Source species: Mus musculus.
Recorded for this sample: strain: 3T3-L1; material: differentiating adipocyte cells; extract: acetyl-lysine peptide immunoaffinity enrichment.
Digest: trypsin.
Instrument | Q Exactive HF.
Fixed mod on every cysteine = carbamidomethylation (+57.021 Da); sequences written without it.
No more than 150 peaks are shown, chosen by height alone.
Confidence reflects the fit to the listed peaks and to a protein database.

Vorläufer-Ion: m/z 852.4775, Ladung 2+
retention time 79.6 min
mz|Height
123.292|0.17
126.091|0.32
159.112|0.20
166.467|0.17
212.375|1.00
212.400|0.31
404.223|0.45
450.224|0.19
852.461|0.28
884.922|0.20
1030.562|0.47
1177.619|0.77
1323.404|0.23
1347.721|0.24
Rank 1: SVVAK(+42.01)FNASQLITQR
Match confidence: 90%
PTMs: acetylation on K5 | Monoisotopic mass: 1702.9366 Da | Error: +2.2 ppm | Backbone bonds with an ion: 4 of 14 | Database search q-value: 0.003 | Protein's organism: Mus musculus
Identified fragments:
404.22  y3
1030.56  y9
1177.62  y10
1347.72  y11
159.11  a2
126.09  K(ac)-NH3 immonium